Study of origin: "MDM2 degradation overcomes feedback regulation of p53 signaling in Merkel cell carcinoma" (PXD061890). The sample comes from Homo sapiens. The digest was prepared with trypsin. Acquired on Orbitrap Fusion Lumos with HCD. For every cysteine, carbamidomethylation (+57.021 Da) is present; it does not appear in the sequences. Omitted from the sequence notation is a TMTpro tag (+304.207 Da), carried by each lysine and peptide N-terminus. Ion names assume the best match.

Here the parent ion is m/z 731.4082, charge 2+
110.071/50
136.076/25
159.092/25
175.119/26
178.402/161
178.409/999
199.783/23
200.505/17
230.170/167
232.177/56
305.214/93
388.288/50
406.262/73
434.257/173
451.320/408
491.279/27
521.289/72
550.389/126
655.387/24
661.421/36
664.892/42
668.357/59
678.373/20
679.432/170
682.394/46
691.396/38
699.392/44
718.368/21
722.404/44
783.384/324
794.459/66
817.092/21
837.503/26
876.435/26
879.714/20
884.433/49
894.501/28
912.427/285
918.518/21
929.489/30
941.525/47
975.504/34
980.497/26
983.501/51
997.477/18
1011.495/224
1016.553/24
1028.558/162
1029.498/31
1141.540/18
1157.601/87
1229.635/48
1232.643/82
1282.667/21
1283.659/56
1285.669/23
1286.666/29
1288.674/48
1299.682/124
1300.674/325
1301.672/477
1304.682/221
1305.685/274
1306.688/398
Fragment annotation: 451.320 (y1 +K), 550.389 (y2 +V), 679.432 (y3 +E), 794.459 (y4 +D), 941.525 (y5 +F), 1028.558 (y6 +S), 434.257 (b1 +E), 521.289 (b2 +S), 668.357 (b3 +F), 783.384 (b4 +D), 912.427 (b5 +E), 1011.495 (b6 +V), 661.421 (y3-18), 406.262 (a1), 884.433 (a5), 983.501 (a6), 722.404 (precursor-18(2+)), 305.214 (intact tag)
Putative peptide: ESFDEVK 99%
Monoisotopic mass: 1460.8008 Da
Mass error: +0.7 ppm
Explained intensity: 36%
Bonds covered: 6 of 6
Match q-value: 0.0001
Measured neutral mass: 1460.802 Da